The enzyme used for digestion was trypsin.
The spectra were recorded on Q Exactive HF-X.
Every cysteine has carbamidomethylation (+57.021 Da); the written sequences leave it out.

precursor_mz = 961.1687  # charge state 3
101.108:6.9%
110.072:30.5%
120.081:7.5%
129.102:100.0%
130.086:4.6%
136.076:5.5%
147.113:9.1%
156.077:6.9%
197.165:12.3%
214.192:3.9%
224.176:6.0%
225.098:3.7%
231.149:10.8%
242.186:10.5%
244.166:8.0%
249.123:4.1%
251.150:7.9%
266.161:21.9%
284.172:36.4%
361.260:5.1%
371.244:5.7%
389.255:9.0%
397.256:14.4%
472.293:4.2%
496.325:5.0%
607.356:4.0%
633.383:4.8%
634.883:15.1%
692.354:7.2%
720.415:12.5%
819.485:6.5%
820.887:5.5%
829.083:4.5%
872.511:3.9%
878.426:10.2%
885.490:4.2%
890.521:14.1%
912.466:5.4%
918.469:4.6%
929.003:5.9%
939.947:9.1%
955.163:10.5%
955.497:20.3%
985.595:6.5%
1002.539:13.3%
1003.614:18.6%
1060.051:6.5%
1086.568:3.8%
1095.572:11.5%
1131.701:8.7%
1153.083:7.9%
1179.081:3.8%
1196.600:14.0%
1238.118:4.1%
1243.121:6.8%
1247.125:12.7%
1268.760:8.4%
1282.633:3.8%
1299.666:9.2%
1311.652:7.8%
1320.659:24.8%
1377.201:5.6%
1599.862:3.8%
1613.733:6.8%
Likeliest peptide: KIFTSDADFSGITDDHKLAVSHVIHK [almost certain]
PTMs: none; Precursor error: +2.5 ppm; Share of listed intensity explained: 89%; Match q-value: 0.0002; Measured neutral mass: 2880.484 Da
Peak annotations:
  101.108 a1
  110.072 imm H
  120.081 imm F
  129.102 y1-H2O
  130.086 y1-NH3
  147.113 y1
  214.192 a2
  224.176 b2-H2O
  225.098 int SH
  242.186 b2
  249.123 int FT
  251.150 int IH
  266.161 y2-H2O
  284.172 y2
  361.260 a3
  371.244 b3-H2O
  389.255 b3
  397.256 y3
  472.293 b4-H2O
  496.325 y4
  633.383 y5
  634.883 y11++
  720.415 y6
  819.485 y7
  872.511 y8-H2O
  878.426 b8
  885.490 y16++
  890.521 y8
  918.469 y25+++
  929.003 y17++
  939.947 b17++
  955.163 precursor-H2O+++
  955.497 precursor-NH3+++
  985.595 y9-H2O
  1002.539 y18++
  1003.614 y9
  1060.051 y19++
  1086.568 y20-H2O++
  1095.572 y20++
  1131.701 y10
  1153.083 y21++
  1196.600 y22++
  1238.118 y23-H2O++
  1243.121 b23++
  1247.125 y23++
  1268.760 y11
  1282.633 b12
  1299.666 b24++
  1311.652 y24-H2O++
  1320.659 y24++
  1377.201 y25++
  1599.862 y14
  1613.733 b15